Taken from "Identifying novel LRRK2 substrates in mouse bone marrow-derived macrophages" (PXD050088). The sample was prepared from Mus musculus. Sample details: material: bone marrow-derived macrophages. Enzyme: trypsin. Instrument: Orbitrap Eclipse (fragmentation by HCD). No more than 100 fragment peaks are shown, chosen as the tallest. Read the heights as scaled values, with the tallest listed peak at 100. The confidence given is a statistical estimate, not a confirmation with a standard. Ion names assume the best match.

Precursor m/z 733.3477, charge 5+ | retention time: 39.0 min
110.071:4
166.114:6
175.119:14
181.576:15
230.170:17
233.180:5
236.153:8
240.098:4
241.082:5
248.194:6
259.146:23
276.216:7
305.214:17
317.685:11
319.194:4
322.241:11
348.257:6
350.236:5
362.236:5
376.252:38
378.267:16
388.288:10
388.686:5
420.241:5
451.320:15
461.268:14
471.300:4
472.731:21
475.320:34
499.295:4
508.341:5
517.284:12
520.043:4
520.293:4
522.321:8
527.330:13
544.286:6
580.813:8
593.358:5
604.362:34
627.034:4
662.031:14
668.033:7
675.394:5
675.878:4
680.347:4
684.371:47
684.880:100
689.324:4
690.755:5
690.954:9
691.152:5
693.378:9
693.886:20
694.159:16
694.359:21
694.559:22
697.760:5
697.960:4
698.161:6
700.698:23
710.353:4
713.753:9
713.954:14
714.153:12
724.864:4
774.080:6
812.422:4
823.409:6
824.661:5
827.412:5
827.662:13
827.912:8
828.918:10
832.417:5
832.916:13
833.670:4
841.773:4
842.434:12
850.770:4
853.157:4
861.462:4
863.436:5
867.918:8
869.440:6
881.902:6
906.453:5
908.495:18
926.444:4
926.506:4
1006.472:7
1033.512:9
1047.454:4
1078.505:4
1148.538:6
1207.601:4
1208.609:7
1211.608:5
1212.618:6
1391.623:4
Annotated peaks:
376.252 b1
604.362 b3
475.320 b2
259.146 y4 2+
472.731 y9 2+
305.214 whole tag
713.954 precursor-H3PO4 5+ iso1
175.119 y1
714.153 precursor-H3PO4 5+ iso2
517.284 y4
713.753 precursor-H3PO4 5+
1033.512 b7
1148.538 b8
348.257 a1
166.114 y2 2+
388.686 y7 2+
861.462 b5
926.444 y9-H2O
1391.623 b10
Top hit: [+304.2071]-AVEEQGDDQDS[+79.9663]EK[+304.2071]S[+79.9663]K[+304.2071]PAGSDGERR (high); else [+304.2071]-AVEEQGDDQDSEK[+304.2071]S[+79.9663]K[+304.2071]PAGS[+79.9663]DGERR (very low); else [+304.2071]-AVEEQGDDQDS[+79.9663]EK[+304.2071]SK[+304.2071]PAGS[+79.9663]DGERR (very low)
Calculated monoisotopic mass: 3661.7080 Da; Explained intensity: 26%; Cleavages seen: 12 of 23; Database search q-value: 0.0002; Protein match: Heterogeneous nuclear ribonucleoprotein U-like protein 2 (Hnrnpul2, Q00PI9); Location: 173-196; Organism: Mus musculus; Observed mass: 3661.702 Da; Stretches of unproven order: E4-Q5, G6-D7, Q9-D10, S11-K15, P16-A17, G18-D20, G21-E22